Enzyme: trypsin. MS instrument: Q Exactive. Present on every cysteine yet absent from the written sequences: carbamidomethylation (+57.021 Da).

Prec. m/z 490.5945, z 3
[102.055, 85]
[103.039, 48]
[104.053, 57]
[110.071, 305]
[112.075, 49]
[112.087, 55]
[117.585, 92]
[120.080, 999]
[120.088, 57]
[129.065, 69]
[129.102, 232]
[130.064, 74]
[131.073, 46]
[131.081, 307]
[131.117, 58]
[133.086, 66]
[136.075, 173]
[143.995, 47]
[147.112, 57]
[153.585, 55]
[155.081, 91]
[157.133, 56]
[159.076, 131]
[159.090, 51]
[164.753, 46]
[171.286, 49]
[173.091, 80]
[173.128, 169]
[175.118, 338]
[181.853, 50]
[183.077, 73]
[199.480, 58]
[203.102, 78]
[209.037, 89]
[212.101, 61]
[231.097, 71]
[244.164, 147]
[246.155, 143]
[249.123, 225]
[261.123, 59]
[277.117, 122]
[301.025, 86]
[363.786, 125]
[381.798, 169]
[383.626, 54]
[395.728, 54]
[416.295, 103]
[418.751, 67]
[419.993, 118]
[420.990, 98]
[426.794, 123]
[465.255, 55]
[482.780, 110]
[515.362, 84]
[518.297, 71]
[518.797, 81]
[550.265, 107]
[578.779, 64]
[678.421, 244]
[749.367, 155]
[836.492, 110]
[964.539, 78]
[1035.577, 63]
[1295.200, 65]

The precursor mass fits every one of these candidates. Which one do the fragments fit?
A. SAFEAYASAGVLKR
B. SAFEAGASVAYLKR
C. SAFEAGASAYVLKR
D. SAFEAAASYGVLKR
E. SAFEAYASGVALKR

The answer is SAFEAGASAYVLKR, option C. Matching the b and y ions to the spectrum gives 8 for A, 9 for B, 11 for C, 8 for D and 7 for E.

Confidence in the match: 99%
Assignments: 175.118 -> y_1 +R, 416.295 -> y_3 +LK, 515.362 -> y_4 +V, 678.421 -> y_5 +Y, 836.492 -> y_7 +SA, 418.751 -> y_7^2, 964.539 -> y_9 +GA, 482.780 -> y_9^2, 1035.577 -> y_10 +A, 518.297 -> y_10^2, 159.076 -> b_2 +SA, 131.081 -> a_2, 102.055 -> imm. E, 112.087 -> imm. R-17, 120.080 -> imm. F, 136.075 -> imm. Y, 518.797 -> y_10^2 iso1